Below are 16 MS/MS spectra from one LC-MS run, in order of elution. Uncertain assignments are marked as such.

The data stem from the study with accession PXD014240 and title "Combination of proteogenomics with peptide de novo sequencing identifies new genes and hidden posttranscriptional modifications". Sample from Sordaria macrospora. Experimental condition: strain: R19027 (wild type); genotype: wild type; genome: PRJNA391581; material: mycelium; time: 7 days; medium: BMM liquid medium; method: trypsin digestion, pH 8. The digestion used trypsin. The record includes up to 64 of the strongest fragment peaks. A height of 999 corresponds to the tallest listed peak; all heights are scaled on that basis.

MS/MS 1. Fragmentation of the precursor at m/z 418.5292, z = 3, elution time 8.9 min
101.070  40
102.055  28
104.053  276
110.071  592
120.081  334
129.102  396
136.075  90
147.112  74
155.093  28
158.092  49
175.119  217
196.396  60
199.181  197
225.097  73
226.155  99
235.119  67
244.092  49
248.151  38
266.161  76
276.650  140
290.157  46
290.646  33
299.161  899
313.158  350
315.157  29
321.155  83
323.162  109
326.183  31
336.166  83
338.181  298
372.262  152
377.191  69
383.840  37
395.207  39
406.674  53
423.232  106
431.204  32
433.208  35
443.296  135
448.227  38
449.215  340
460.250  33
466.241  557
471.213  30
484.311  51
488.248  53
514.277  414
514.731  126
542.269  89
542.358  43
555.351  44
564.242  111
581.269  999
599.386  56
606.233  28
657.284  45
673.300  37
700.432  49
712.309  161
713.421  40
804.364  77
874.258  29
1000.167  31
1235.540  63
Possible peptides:
* HKEFMDQYR (very high)
PTMs: none | Theoretical neutral mass: 1252.5659 Da | Cleavages seen: 7 of 8
Fragment annotation: 101.070: immonium Q; 102.055: immonium E; 104.053: immonium M; 110.071: immonium H; 120.081: immonium F; 136.075: immonium Y; 158.092: y1-NH3+; 175.119: y1+; 244.092: internal-DQ; 248.151: b2-H2O+; 266.161: b2+; 321.155: y2-NH3+; 338.181: y2+; 377.191: b3-H2O+; 395.207: b3+; 448.227: y3-H2O+; 449.215: y3-NH3+; 466.241: y3+; 514.277: a4+; 542.269: b4+; 564.242: y4-NH3+; 581.269: y4+; 712.309: y5+

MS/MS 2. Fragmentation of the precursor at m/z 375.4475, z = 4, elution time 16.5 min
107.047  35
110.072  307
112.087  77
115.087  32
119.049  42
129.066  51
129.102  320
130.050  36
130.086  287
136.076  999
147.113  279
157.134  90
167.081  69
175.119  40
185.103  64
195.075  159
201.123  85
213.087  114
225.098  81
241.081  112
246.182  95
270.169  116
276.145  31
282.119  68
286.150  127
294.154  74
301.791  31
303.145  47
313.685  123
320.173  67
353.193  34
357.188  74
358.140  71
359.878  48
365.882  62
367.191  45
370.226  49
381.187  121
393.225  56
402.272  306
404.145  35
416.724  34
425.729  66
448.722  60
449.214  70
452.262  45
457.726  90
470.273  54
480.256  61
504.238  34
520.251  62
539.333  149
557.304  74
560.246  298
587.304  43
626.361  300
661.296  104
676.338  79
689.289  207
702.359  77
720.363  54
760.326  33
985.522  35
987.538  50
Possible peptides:
* EE[-18.0106]YREAISHGVVK (very low)
* E[-18.0106]EYREAISHGVVK (very low)
* EEYRE[-18.0106]AISHGVVK (very low)
Fragment annotation for the first candidate: 110.072: immonium H; 112.087: immonium R-NH3; 129.102: y1-H2O+; 130.086: y1-NH3+; 136.076: immonium Y; 147.113: y1+; 201.123: internal-IS; 213.087: a2+; 225.098: internal-SH; 241.081: b2+; 246.182: y2+; 270.169: y5++; 282.119: internal-SHG; 286.150: internal-RE; 294.154: internal-HGV; 313.685: y6++; 320.173: internal-YR; 357.188: internal-REA; 365.882: y10+++; 370.226: y7++; 381.187: internal-SHGV; 393.225: internal-HGVV; 402.272: y4+; 404.145: b3+; 449.214: internal-YRE; 470.273: internal-REAI; 520.251: internal-YREA; 539.333: y5+; 560.246: b4+; 626.361: y6+; 661.296: a5+; 689.289: b5+; 760.326: b6+

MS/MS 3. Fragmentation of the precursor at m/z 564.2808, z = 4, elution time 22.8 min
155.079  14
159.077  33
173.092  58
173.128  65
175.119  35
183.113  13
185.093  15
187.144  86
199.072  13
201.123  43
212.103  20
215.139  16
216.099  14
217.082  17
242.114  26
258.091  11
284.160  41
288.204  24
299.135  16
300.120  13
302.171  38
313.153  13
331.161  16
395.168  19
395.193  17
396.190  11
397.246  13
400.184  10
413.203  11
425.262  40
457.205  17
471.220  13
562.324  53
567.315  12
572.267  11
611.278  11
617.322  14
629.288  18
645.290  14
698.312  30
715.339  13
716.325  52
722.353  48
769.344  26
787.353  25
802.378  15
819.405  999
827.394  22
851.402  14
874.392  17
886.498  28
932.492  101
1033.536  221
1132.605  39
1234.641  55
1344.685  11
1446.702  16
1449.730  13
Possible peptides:
* ATGTTGTGSASQTVTIPC[+57.0215]HHIR as its M+1 isotope (moderate)
* ATGTTGTGSASQ[+0.9840]TVTIPC[+57.0215]HHIR (very low)
Fragment annotation for the first candidate: 155.079: b2-H2O+; 159.077: internal-TG; 173.092: b2+; 173.128: internal-TV-CO; 175.119: y1+; 183.113: internal-TV-H2O; 187.144: internal-TI-CO; 201.123: internal-TV; 212.103: b3-H2O+; 215.139: internal-TI; 216.099: internal-SQ; 258.091: internal-PC[+57.0215]; 284.160: internal-TVT-H2O; 288.204: y2+; 302.171: internal-TVT; 313.153: b4-H2O+; 331.161: b4+; 425.262: y3+; 471.220: b6-H2O+; 562.324: y4+; 572.267: b7-H2O+; 629.288: b8-H2O+; 645.290: internal-PC[+57.0215]HHI; 716.325: b9-H2O+; 722.353: y5+; 787.353: b10-H2O+; 802.378: y6-NH3+; 819.405: y6+; 874.392: b11-H2O+; 932.492: y7+; 1033.536: y8+; 1132.605: y9+; 1344.685: y11-NH3+

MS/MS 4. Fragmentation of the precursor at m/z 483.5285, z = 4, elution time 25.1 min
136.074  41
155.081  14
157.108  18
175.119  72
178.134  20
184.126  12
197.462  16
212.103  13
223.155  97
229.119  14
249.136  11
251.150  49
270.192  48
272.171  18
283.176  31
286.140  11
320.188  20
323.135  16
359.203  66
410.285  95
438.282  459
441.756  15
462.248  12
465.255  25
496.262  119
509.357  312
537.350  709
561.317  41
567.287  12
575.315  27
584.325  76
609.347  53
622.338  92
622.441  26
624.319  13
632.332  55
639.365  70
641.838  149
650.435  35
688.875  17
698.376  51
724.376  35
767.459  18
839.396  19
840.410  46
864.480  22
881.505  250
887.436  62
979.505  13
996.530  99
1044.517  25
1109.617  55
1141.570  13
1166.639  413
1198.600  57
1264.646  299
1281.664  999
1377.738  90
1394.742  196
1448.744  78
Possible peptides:
* RIPAVIN[+0.9840]GLDNKPPNRR (high)
PTMs: deamidation on N7 | Theoretical neutral mass: 1930.0861 Da | Cleavages seen: 12 of 16
Fragment annotation: 157.108: y1-H2O+; 175.119: y1+; 184.126: b3++; 212.103: internal-PN; 229.119: internal-IN[+0.9840]; 270.192: b2+; 286.140: internal-IN[+0.9840]G; 320.188: y5++; 410.285: a4+; 438.282: b4+; 465.255: internal-PPNR; 509.357: a5+; 537.350: b5+; 622.338: y5-NH3+; 622.441: a6+; 632.332: y11-H2O++; 639.365: y5+; 650.435: b6+; 688.875: y12-H2O++; 767.459: y6+; 864.480: y7-NH3+; 881.505: y7+; 979.505: y8-NH3+; 996.530: y8+; 1109.617: y9+; 1166.639: y10+; 1264.646: y11-NH3+; 1281.664: y11+; 1394.742: y12+

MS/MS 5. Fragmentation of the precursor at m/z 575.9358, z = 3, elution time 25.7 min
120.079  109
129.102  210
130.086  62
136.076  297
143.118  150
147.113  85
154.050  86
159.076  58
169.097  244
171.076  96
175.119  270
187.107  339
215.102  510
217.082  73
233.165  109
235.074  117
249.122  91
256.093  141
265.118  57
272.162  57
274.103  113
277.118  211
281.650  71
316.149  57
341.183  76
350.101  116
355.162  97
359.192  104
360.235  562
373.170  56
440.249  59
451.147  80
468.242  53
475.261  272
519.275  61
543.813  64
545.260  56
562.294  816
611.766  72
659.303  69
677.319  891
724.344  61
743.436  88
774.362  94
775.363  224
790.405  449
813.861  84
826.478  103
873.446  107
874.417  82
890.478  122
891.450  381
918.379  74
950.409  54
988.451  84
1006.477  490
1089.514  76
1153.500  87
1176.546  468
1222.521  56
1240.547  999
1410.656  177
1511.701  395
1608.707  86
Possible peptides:
* VDTGISM[+15.9949]DTLDSN[+0.9840]GKR (very high)
PTMs: oxidation on M7 and deamidation on N13 | Theoretical neutral mass: 1724.7887 Da | Cleavages seen: 13 of 15
Fragment annotation: 159.076: internal-TG; 175.119: y1+; 187.107: a2+; 215.102: b2+; 217.082: internal-DT; 235.074: internal-SM[+15.9949]; 256.093: internal-DTG-H2O; 272.162: internal-TGI; 274.103: internal-DTG; 281.650: y5++; 316.149: b3+; 350.101: internal-SM[+15.9949]D; 355.162: b4-H2O+; 359.192: internal-TGIS; 360.235: y3+; 373.170: b4+; 451.147: internal-SM[+15.9949]DT; 468.242: b5-H2O+; 475.261: y4+; 562.294: y5+; 611.766: y11-H2O++; 659.303: y6-H2O+; 677.319: y6+; 790.405: y7+; 813.861: y15++; 873.446: y8-H2O+; 874.417: y8-NH3+; 891.450: y8+; 918.379: b9-H2O+; 1006.477: y9+; 1089.514: y10-CH4SO+; 1176.546: y11-CH4SO+; 1240.547: y11+; 1410.656: y13+; 1511.701: y14+; 1608.707: y15-H2O+

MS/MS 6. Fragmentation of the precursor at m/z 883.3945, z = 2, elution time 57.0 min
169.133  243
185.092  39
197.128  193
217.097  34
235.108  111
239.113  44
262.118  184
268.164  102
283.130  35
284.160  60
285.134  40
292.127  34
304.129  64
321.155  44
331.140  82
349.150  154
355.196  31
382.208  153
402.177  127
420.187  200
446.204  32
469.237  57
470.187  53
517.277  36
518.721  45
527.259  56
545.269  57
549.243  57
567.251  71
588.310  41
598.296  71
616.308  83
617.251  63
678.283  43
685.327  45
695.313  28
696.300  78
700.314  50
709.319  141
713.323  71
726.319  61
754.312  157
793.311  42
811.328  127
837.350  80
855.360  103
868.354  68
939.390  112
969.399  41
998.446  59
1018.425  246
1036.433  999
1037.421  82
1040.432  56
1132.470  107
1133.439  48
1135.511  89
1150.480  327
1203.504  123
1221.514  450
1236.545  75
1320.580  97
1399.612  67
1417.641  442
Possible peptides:
* GGFSPVANPQDEFHTY (very high)
PTMs: none | Theoretical neutral mass: 1764.7744 Da | Cleavages seen: 12 of 15
Fragment annotation: 169.133: internal-PV-CO; 185.092: internal-SP; 197.128: internal-PV; 217.097: internal-FS-H2O; 235.108: internal-FS; 239.113: internal-HT; 262.118: b3+; 268.164: internal-PVA; 283.130: y2+; 284.160: internal-SPV; 285.134: internal-FH; 292.127: internal-GFS; 321.155: a4+; 331.140: b4-H2O+; 349.150: b4+; 355.196: internal-SPVA; 382.208: internal-PVAN; 402.177: y3-H2O+; 420.187: y3+; 446.204: b5+; 470.187: internal-PQDE; 517.277: a6+; 518.721: y8++; 527.259: b6-H2O+; 545.269: b6+; 549.243: y4-H2O+; 567.251: y4+; 588.310: a7+; 598.296: b7-H2O+; 616.308: b7+; 678.283: y5-H2O+; 696.300: y5+; 700.314: y12-H2O++; 709.319: y12++; 713.323: b8-NH3+; 754.312: internal-PQDEFH; 793.311: y6-H2O+; 811.328: y6+; 939.390: y7+; 1018.425: y8-H2O+; 1036.433: y8+; 1132.470: y9-H2O+; 1133.439: y9-NH3+; 1150.480: y9+; 1203.504: y10-H2O+; 1221.514: y10+; 1320.580: y11+; 1399.612: y12-H2O+; 1417.641: y12+

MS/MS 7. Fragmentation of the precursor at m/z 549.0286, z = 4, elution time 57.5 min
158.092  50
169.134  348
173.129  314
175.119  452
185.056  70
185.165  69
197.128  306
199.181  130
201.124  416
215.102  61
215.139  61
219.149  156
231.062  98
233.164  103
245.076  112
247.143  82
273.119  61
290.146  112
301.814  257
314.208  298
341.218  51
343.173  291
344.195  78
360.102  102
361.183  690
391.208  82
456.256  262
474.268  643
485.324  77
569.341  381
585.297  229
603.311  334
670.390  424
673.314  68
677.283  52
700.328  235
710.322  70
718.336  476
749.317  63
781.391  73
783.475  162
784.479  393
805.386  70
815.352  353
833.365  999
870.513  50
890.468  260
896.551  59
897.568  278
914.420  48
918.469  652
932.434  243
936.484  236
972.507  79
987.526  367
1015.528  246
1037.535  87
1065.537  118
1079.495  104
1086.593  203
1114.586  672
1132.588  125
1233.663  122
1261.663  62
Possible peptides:
* LKEEHD[-18.0106]AIPVFVDDELADR (moderate)
* LKE[-18.0106]EHDAIPVFVDDELADR (very low)
* LKEE[-18.0106]HDAIPVFVDDELADR (very low)
Fragment annotation for the first candidate: 158.092: y1-NH3+; 169.134: internal-PV-CO; 175.119: y1+; 197.128: internal-PV; 215.102: internal-VD; 219.149: internal-VF-CO; 231.062: internal-DD; 245.076: internal-DE; 247.143: internal-VF; 273.119: y2-NH3+; 290.146: y2+; 343.173: y3-H2O+; 344.195: internal-PVF; 360.102: internal-DDE; 361.183: y3+; 456.256: y4-H2O+; 474.268: y4+; 585.297: y5-H2O+; 603.311: y5+; 700.328: y6-H2O+; 718.336: y6+; 805.386: b7+; 815.352: y7-H2O+; 833.365: y7+; 890.468: a8+; 914.420: y8-H2O+; 918.469: b8+; 932.434: y8+; 987.526: a9+; 1015.528: b9+; 1079.495: y9+; 1086.593: a10+; 1114.586: b10+; 1233.663: a11+; 1261.663: b11+

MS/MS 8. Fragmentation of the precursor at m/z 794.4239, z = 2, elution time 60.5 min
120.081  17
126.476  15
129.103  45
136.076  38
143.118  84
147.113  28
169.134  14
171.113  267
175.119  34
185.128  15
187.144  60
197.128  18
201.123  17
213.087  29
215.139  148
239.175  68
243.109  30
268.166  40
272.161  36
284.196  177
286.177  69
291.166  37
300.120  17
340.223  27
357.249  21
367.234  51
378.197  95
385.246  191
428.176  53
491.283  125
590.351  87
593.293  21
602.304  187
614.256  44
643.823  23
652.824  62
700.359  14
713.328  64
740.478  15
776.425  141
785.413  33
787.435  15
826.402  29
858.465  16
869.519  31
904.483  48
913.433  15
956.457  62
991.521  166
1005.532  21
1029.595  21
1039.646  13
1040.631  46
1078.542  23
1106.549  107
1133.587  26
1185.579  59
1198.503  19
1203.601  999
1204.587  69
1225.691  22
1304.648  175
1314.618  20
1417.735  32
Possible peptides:
* VALTPDSQWVLSGSK (very high)
PTMs: none | Theoretical neutral mass: 1586.8304 Da | Cleavages seen: 12 of 14
Fragment annotation: 129.103: y1-H2O+; 143.118: a2+; 147.113: y1+; 171.113: b2+; 185.128: internal-AL; 187.144: internal-LT-CO; 197.128: internal-LT-H2O; 201.123: internal-LS; 213.087: internal-PD; 215.139: internal-LT; 268.166: internal-ALT-H2O; 284.196: b3+; 286.177: internal-ALT; 291.166: y3+; 300.120: internal-PDS; 357.249: a4+; 367.234: b4-H2O+; 378.197: y4+; 385.246: b4+; 428.176: internal-PDSQ; 491.283: y5+; 590.351: y6+; 593.293: y11-H2O++; 602.304: y11++; 614.256: internal-PDSQW; 643.823: y12-H2O++; 652.824: y12++; 700.359: y13-H2O++; 713.328: internal-PDSQWV; 776.425: y7+; 785.413: p-H2O++; 904.483: y8+; 991.521: y9+; 1106.549: y10+; 1203.601: y11+; 1304.648: y12+; 1417.735: y13+

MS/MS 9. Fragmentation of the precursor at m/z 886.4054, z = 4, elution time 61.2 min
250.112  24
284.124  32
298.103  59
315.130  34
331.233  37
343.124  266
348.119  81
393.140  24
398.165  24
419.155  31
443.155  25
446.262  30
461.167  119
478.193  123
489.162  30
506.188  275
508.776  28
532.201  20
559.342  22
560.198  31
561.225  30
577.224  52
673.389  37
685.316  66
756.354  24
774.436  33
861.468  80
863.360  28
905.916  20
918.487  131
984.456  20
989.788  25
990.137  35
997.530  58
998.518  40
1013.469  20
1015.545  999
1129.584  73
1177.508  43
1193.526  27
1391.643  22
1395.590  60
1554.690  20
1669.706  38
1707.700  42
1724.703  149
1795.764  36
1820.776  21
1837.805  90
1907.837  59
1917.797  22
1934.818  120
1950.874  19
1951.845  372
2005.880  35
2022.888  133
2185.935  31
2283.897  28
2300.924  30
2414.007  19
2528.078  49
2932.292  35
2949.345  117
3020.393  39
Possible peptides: unknown

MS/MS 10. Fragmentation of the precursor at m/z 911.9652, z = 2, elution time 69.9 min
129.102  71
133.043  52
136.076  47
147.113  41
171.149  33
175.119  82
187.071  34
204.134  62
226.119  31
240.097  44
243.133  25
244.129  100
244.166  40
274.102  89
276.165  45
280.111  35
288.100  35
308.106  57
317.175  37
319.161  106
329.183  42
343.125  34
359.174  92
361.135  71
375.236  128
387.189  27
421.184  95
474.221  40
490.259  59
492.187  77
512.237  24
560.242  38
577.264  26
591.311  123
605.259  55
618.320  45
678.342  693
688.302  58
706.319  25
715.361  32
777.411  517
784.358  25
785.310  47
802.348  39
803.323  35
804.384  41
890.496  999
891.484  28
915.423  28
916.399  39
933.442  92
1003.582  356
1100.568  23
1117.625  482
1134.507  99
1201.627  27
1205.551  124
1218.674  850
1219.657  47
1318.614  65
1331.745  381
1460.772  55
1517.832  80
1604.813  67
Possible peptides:
* MSSGELTNILVSTDVTR (very high)
PTMs: none | Theoretical neutral mass: 1821.9142 Da | Cleavages seen: 13 of 16
Fragment annotation: 175.119: y1+; 187.071: internal-GE; 243.133: internal-EL; 274.102: internal-SGE; 276.165: y2+; 288.100: b3-H2O+; 329.183: internal-LTN; 361.135: internal-SSGE; 375.236: y3+; 387.189: internal-SGEL; 490.259: y4+; 577.264: a6+; 591.311: y5+; 605.259: b6+; 678.342: y6+; 688.302: b7-H2O+; 706.319: b7+; 777.411: y7+; 802.348: b8-H2O+; 803.323: b8-NH3+; 890.496: y8+; 915.423: b9-H2O+; 916.399: b9-NH3+; 933.442: b9+; 1003.582: y9+; 1117.625: y10+; 1201.627: y11-NH3+; 1218.674: y11+; 1331.745: y12+; 1517.832: y14+

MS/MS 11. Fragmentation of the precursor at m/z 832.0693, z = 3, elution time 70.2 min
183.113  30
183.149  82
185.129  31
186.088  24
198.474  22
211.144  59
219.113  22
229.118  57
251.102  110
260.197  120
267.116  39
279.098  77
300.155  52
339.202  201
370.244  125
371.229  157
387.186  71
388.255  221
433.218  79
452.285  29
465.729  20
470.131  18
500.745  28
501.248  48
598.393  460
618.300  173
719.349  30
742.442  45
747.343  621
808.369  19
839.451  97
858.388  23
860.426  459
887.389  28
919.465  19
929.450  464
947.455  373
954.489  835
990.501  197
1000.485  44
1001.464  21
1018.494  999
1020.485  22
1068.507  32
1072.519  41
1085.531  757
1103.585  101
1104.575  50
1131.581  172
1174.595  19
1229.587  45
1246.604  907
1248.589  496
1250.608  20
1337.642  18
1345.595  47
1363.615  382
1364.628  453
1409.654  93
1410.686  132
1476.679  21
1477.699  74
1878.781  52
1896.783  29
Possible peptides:
* RFEGQELSAIDYMDD[-18.0106]GSPIQLK (moderate)
* RFEGQELSAIDYMD[-18.0106]DGSPIQLK (very low)
Fragment annotation for the first candidate: 183.149: internal-PI-CO; 185.129: internal-AI; 186.088: internal-GQ; 211.144: internal-PI; 229.118: internal-ID; 251.102: internal-DY-CO; 260.197: y2+; 279.098: internal-DY; 300.155: internal-AID; 339.202: internal-PIQ; 370.244: y3-H2O+; 371.229: y3-NH3+; 387.186: internal-SAID; 388.255: y3+; 433.218: b3+; 452.285: internal-PIQL; 500.745: b9-H2O++; 598.393: y5+; 618.300: b5+; 719.349: a6+; 742.442: y7+; 747.343: b6+; 839.451: y8+; 860.426: b7+; 919.465: a8+; 929.450: b8-H2O+; 947.455: b8+; 954.489: y9+; 990.501: a9+; 1000.485: b9-H2O+; 1001.464: b9-NH3+; 1018.494: b9+; 1068.507: y10-NH3+; 1085.531: y10+; 1103.585: a10+; 1131.581: b10+; 1229.587: b11-NH3+; 1246.604: b11+; 1248.589: y11+; 1345.595: y12-H2O+; 1363.615: y12+; 1364.628: y12+ isotope; 1409.654: b12+; 1476.679: y13+; 1878.781: b17-H2O+; 1896.783: b17+

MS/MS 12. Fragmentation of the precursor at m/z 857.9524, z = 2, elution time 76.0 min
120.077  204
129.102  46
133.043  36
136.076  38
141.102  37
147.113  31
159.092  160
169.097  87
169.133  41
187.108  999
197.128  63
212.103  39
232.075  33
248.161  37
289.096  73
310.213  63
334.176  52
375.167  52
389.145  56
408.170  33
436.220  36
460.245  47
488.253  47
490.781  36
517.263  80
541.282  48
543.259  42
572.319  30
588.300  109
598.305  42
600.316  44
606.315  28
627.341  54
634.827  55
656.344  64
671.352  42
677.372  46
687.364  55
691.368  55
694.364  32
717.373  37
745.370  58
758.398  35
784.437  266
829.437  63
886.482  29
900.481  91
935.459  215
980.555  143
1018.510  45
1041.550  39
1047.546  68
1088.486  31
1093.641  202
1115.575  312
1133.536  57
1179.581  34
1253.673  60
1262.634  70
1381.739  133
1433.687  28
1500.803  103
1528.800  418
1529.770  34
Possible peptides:
* KPAPNYIPVLC[+57.0215]AGFPA (high)
PTMs: carbamidomethylation on C11 | Theoretical neutral mass: 1713.8912 Da | Cleavages seen: 7 of 15
Fragment annotation: 133.043: immonium C(cam); 136.076: immonium Y; 169.097: y2-H2O+; 169.133: internal-PV-CO; 187.108: y2+; 197.128: internal-PV; 212.103: internal-PN; 232.075: internal-C[+57.0215]A; 289.096: internal-C[+57.0215]AG; 310.213: internal-IPV; 334.176: y3+; 375.167: internal-PNY; 488.253: internal-PNYI; 490.781: b9++; 541.282: internal-PVLC[+57.0215]A; 543.259: internal-PAPNY; 598.305: internal-PVLC[+57.0215]AG; 627.341: b11++; 656.344: internal-PAPNYI; 671.352: b6+; 691.368: b13++; 784.437: b7+; 980.555: b9+; 1093.641: b10+; 1253.673: b11+; 1381.739: b13+; 1500.803: a14+; 1528.800: b14+

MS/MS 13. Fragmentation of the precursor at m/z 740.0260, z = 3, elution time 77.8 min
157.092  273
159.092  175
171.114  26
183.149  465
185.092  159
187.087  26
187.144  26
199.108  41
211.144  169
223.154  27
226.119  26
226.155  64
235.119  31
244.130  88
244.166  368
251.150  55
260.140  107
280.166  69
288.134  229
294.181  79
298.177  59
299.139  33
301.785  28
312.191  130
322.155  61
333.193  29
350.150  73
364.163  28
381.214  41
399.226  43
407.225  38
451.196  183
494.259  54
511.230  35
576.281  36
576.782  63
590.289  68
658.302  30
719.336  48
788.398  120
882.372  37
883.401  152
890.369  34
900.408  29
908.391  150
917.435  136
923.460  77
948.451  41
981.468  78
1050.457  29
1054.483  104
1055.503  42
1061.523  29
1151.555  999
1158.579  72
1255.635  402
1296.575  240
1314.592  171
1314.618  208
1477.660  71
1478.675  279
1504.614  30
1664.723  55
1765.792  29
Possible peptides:
* GVSPITWYYPHEFFSYPK (very high)
PTMs: none | Theoretical neutral mass: 2217.0571 Da | Cleavages seen: 10 of 17
Fragment annotation: 159.092: immonium W; 226.119: b3-H2O+; 226.155: y2-H2O+; 244.130: b3+; 244.166: y2+; 280.166: internal-SPI-H2O; 294.181: internal-PIT-H2O; 298.177: internal-SPI; 312.191: internal-PIT; 364.163: internal-PHE; 399.226: internal-SPIT; 407.225: y3+; 451.196: internal-TWY; 494.259: y4+; 511.230: internal-PHEF; 576.281: y9++; 658.302: internal-PHEFF; 788.398: y6+; 900.408: y7-NH3+; 917.435: y7+; 1054.483: y8+; 1151.555: y9+; 1314.618: y10+; 1477.660: y11+

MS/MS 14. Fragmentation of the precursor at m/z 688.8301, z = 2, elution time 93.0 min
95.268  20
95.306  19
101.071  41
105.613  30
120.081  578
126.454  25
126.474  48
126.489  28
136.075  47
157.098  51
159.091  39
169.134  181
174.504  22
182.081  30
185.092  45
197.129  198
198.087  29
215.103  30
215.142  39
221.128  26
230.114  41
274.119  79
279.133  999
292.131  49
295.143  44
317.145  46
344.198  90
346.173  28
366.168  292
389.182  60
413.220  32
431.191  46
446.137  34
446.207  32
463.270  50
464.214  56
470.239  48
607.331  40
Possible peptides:
* GSFPVFFTQSPY (moderate)
Fragment annotation: 101.071: immonium Q; 120.081: immonium F; 136.075: immonium Y; 157.098: internal-SP-CO; 169.134: internal-PV-CO; 182.081: y1+; 185.092: internal-SP; 197.129: internal-PV; 230.114: internal-TQ; 274.119: b3-H2O+; 279.133: y2+; 292.131: b3+; 295.143: internal-FF; 317.145: internal-TQS; 344.198: internal-FPV; 366.168: y3+; 389.182: b4+; 464.214: internal-FTQS; 470.239: b5-H2O+

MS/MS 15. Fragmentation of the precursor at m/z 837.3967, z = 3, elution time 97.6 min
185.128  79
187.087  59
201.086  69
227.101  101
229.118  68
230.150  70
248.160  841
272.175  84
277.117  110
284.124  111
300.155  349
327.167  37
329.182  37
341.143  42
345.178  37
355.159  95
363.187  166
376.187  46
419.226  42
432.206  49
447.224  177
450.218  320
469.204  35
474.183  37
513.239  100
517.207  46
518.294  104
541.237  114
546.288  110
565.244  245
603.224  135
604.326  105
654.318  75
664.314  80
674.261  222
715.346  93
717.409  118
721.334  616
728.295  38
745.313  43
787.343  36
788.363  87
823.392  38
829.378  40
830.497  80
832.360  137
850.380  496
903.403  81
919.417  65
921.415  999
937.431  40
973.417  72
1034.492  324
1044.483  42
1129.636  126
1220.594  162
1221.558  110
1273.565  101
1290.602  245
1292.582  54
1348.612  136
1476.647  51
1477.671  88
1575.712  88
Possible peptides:
* GLEFVEFNPEGAWLAEGVDSN[+0.9840]TK (very high)
PTMs: deamidation on N21 | Theoretical neutral mass: 2509.1649 Da | Cleavages seen: 14 of 22
Fragment annotation: 185.128: internal-LA; 201.086: internal-AE; 227.101: internal-PE; 229.118: internal-VE; 230.150: y2-H2O+; 248.160: y2+; 277.117: internal-EF; 284.124: internal-PEG; 300.155: b3+; 341.143: internal-NPE; 345.178: y3-H2O+; 355.159: internal-PEGA; 363.187: y3+; 376.187: internal-EFV; 419.226: a4+; 432.206: y4-H2O+; 447.224: b4+; 450.218: y4+; 518.294: a5+; 541.237: internal-PEGAW; 546.288: b5+; 565.244: y5+; 664.314: y6+; 721.334: y7+; 832.360: y8-H2O+; 850.380: y8+; 903.403: y9-H2O+; 919.417: b8-NH3+; 921.415: y9+; 1034.492: y10+; 1220.594: y11+; 1273.565: b12-NH3+; 1290.602: b12+; 1477.671: y14+

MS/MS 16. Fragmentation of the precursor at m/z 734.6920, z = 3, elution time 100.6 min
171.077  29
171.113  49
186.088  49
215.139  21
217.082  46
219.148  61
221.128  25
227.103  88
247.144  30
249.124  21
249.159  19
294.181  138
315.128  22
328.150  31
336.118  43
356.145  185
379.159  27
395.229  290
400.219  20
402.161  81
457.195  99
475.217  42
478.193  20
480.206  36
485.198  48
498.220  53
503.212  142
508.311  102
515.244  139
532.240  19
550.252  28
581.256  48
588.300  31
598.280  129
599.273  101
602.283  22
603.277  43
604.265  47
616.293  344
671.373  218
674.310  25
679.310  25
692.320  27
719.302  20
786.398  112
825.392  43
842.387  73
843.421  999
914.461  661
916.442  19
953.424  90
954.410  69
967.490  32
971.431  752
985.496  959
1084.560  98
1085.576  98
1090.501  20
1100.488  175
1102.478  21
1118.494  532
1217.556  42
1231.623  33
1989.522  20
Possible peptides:
* N[+0.9840]TGQITPEEFVAAGDYLTFK (very high)
PTMs: deamidation on N1 | Theoretical neutral mass: 2201.0528 Da | Cleavages seen: 15 of 19
Fragment annotation: 171.113: internal-VA; 186.088: internal-GQ; 215.139: internal-IT; 217.082: b2+; 219.148: internal-FV-CO; 221.128: internal-TF-CO; 227.103: internal-PE; 247.144: internal-FV; 249.124: internal-TF; 294.181: y2+; 315.128: internal-AAGD; 328.150: internal-TPE; 336.118: internal-GDY; 356.145: internal-PEE; 395.229: y3+; 400.219: internal-TGQI; 402.161: b4+; 457.195: internal-TPEE; 498.220: b5-NH3+; 503.212: internal-PEEF; 508.311: y4+; 515.244: b5+; 588.300: a6+; 598.280: b6-H2O+; 599.273: b6-NH3+; 602.283: internal-PEEFV; 616.293: b6+; 671.373: y5+; 786.398: y6+; 842.387: b8+; 843.421: y7+; 914.461: y8+; 953.424: b9-H2O+; 954.410: b9-NH3+; 967.490: y9-H2O+; 971.431: b9+; 985.496: y9+; 1084.560: y10+; 1090.501: a10+; 1100.488: b10-H2O+; 1118.494: b10+; 1217.556: b11+; 1231.623: y11+